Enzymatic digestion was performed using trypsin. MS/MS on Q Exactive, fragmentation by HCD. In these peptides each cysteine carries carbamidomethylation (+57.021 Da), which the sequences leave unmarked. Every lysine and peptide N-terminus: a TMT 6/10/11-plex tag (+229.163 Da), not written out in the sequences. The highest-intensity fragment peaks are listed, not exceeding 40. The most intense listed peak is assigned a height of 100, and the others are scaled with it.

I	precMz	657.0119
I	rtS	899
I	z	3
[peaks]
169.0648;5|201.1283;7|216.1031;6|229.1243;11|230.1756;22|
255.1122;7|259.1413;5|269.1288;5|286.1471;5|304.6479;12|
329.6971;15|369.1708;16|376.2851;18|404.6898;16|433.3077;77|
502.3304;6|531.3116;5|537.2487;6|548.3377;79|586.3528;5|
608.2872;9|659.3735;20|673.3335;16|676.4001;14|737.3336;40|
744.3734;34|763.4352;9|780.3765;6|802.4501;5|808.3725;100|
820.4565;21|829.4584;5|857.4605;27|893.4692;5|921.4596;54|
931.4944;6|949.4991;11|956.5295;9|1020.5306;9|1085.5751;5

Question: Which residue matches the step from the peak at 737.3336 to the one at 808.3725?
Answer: Gap 71.0389: alanine (A), residue mass 71.0371.

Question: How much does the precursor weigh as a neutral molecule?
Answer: Taking the proton mass 1.00728 off the m/z and then multiplying by 3 gives 1968.014 Da.

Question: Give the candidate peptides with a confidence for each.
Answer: M[+15.9949]CAEAIVEGSQN[+0.9840]GK (0.99)

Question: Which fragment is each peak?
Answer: internal-VE-CO (201.13) | internal-SQ (216.10) | internal-VE (229.12) | whole tag (230.18) | internal-VEG (286.15) | y1 (376.29) | y2 (433.31) | y3-NH3 (531.31) | b2 (537.25) | y3 (548.34) | b3 (608.29) | y4-NH3 (659.37) | b4-CH4SO (673.33) | y4 (676.40) | b4 (737.33) | b5-CH4SO (744.37) | y5 (763.44) | a5 (780.38) | y6-H2O (802.45) | b5 (808.37) | y6 (820.46) | b6-CH4SO (857.46) | a6 (893.47) | b6 (921.46) | y7-H2O (931.49) | y7 (949.50) | b7-CH4SO (956.53) | b7 (1020.53) | b8-CH4SO (1085.58)

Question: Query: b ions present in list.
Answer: b2, b3, b4, b5, b6 and b7.

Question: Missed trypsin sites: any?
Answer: The peptide contains none.